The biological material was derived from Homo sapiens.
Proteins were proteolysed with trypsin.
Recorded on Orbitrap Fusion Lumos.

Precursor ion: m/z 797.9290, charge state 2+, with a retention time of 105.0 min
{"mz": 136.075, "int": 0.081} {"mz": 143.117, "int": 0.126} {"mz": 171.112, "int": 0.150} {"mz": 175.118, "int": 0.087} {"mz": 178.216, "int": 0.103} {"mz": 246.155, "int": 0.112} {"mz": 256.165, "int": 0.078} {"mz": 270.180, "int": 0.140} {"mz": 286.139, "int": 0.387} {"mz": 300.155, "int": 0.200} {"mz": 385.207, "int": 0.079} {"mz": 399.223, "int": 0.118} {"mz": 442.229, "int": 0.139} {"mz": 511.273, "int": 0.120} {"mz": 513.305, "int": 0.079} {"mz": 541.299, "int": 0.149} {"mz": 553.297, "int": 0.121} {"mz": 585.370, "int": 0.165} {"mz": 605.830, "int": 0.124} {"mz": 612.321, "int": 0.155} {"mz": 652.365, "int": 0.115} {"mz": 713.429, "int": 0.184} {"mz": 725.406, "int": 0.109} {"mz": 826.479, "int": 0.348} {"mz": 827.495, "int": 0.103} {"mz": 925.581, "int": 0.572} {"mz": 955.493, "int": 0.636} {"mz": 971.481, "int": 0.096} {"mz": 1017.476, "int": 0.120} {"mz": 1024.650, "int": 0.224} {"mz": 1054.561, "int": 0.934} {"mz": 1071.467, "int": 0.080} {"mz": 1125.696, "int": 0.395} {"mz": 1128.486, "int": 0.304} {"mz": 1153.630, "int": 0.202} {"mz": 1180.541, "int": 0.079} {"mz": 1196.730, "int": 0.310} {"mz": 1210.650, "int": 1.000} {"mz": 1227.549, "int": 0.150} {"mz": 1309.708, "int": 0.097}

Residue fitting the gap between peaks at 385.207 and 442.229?
Between the peaks lies a gap of 57.022, matching glycine (G), for which the residue mass is 57.021.

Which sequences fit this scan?
  GDLVGVVETLTHQAR: firm, 98%

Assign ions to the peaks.
175.118 = y1, 246.155 = y2, 511.273 = y4, 612.321 = y5, 725.406 = y6, 955.493 = y8, 1054.561 = y9, 1153.630 = y10, 1210.650 = y11, 605.830 = y11^2, 286.139 = b3, 385.207 = b4, 442.229 = b5, 541.299 = b6, 513.305 = a6, 256.165 = int(VGV), 270.180 = int(LVG)

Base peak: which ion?
What appears at m/z 1210.650 is y11, namely the last 11 residues (GVVETLTHQAR), charge 1+.

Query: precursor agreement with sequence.
Error -2.5 ppm vs. calculated m/z 797.9310.